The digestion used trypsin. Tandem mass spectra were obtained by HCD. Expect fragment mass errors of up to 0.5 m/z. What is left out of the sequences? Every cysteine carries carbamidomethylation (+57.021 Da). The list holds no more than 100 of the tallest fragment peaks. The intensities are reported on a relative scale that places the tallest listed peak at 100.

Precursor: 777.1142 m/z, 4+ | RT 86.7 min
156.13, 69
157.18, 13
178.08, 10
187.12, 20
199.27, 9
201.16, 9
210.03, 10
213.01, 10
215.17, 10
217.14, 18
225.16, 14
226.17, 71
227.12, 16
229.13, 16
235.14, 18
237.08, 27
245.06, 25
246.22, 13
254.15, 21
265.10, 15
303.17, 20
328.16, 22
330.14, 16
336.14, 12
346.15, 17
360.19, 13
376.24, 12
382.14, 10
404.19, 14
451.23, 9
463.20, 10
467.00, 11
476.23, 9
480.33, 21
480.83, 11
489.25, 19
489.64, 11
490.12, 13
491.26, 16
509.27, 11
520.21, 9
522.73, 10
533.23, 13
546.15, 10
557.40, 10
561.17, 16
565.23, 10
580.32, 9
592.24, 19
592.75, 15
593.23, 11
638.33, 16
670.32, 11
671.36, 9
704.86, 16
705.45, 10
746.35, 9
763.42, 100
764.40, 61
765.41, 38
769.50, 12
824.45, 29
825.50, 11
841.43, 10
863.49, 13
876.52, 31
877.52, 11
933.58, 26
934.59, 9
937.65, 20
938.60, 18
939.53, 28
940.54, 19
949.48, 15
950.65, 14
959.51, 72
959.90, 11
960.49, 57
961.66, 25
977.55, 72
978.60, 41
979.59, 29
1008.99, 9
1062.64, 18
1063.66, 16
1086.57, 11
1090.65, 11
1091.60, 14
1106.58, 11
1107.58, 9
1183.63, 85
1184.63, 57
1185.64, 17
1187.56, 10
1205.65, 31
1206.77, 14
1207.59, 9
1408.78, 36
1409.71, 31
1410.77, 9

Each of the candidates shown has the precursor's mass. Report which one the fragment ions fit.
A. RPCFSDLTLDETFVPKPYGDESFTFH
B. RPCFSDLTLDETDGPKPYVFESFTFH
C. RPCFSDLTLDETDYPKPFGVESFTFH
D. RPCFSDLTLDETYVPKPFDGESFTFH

D
For the b and y ions, the match counts are 18 for A, 16 for B, 17 for C and 24 for D.

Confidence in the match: 99%
Interpreted peaks:
m/z 156.13: y1
m/z 226.17: a2
m/z 303.17: y2
m/z 404.19: y3
m/z 638.33: y5
m/z 746.35: b6-NH3
m/z 763.42: b6
m/z 764.40: b6 isotope
m/z 824.45: y7
m/z 825.50: y7 isotope
m/z 876.52: b7
m/z 877.52: b7 isotope
m/z 939.53: y8
m/z 940.54: y8 isotope
m/z 959.51: b8-H2O
m/z 977.55: b8
m/z 978.60: b8 isotope
m/z 1062.64: a9
m/z 1086.57: y9
m/z 1090.65: b9
m/z 1183.63: y10
m/z 1184.63: y10 isotope
m/z 1205.65: b10
m/z 1206.77: b10 isotope
m/z 1408.78: y12
m/z 1409.71: y12 isotope